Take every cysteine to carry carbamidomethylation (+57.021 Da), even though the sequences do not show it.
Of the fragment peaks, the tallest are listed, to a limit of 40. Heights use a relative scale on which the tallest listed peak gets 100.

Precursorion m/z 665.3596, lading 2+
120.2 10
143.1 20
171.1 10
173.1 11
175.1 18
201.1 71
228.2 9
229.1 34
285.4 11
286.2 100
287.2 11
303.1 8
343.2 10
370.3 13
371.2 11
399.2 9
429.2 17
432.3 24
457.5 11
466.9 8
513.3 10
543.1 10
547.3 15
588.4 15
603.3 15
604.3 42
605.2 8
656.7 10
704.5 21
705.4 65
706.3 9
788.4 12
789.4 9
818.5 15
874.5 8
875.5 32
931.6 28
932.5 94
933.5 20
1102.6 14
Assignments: 175.1: y1; 432.3: y4; 603.3: y6; 704.5: y7; 874.5: y9; 931.6: y10; 229.1: b2; 286.2: b3; 399.2: b4; 513.3: b6; 201.1: a2; 656.7: prec-H2O++
Leading candidate: DIGLGGLTGNSGLR - high
Modifications: none
Formula: C55H96N18O20
Matched intensity: 40%
Cleavages seen: 9 of 13
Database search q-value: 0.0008
Residues the ladder does not order: D1-I2, G9-N10, S11-L13

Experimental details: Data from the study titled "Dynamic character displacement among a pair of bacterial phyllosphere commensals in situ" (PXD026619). Species in the dataset: Rhizobium sp. Leaf68 and Sphingomonas sp. Leaf257. Peptides were produced with trypsin as the protease. Fragment spectra were generated by HCD and measured on Orbitrap Fusion. Fragments were measured at unit resolution, so match them within 0.5 m/z.